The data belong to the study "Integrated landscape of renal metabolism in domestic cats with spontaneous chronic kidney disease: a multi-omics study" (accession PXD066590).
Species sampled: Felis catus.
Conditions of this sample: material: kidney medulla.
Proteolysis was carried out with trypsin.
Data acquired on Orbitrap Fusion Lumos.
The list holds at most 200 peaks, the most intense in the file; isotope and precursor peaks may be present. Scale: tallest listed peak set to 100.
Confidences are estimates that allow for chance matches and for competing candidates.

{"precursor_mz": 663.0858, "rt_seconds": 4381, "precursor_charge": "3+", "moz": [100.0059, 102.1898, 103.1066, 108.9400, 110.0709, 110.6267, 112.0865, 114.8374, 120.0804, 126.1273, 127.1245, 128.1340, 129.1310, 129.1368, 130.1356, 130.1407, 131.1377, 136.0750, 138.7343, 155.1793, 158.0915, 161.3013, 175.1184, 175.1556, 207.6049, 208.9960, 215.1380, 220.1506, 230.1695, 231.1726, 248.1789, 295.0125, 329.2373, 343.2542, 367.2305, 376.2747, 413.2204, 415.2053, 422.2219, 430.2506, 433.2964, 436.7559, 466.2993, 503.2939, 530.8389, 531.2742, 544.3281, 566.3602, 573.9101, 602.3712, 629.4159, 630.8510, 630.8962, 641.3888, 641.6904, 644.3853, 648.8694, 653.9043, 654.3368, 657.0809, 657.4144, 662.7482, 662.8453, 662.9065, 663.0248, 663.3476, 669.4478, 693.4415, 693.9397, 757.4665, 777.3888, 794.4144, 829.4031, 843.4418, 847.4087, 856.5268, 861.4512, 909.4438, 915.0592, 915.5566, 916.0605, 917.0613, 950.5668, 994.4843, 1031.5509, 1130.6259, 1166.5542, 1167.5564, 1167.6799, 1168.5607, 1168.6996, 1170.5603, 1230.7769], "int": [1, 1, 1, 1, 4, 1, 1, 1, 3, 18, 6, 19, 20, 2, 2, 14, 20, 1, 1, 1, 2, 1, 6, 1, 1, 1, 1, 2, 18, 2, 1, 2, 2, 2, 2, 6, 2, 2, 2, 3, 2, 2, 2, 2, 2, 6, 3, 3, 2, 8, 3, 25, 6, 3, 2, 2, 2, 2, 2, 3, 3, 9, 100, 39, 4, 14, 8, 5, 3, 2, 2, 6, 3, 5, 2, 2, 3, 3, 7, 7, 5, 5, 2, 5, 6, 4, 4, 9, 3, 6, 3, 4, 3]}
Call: [TMT6plex]-AEITLVATK[TMT6plex]PEK[TMT6plex] [0.99]
Mods: a TMT 6/10/11-plex tag on the N-terminus, a TMT 6/10/11-plex tag on K9 and a TMT 6/10/11-plex tag on K12
Chemical formula: C82[13C]12H162N17[15N]3O25
Calculated monoisotopic mass: 1986.2334 Da
Share of listed intensity explained: 31%
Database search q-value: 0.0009
Protein: Coatomer subunit gamma (COPG2, A0ABI7WRT2)
Position in protein: 607-618
Observed mass: 1986.236 Da
Residues whose order the peaks leave open: A1-E2, I3-T4, T8-K9, P10-E11
Ion assignments:
376.2747  y1
602.3712  y3
530.8389  y5++
566.3602  y6++
1230.7769  y7
430.2506  b2
644.3853  b4
757.4665  b5
856.5268  b6
693.4415  b9++
657.0809  p-H2O+++
230.1695  whole tag
126.1273  reporter
127.1245  reporter
128.1340  reporter
129.1310  reporter
129.1368  reporter
130.1356  reporter
130.1407  reporter
131.1377  reporter
231.1726  whole tag isotope
657.4144  p-H2O+++ isotope
693.9397  b9++ isotope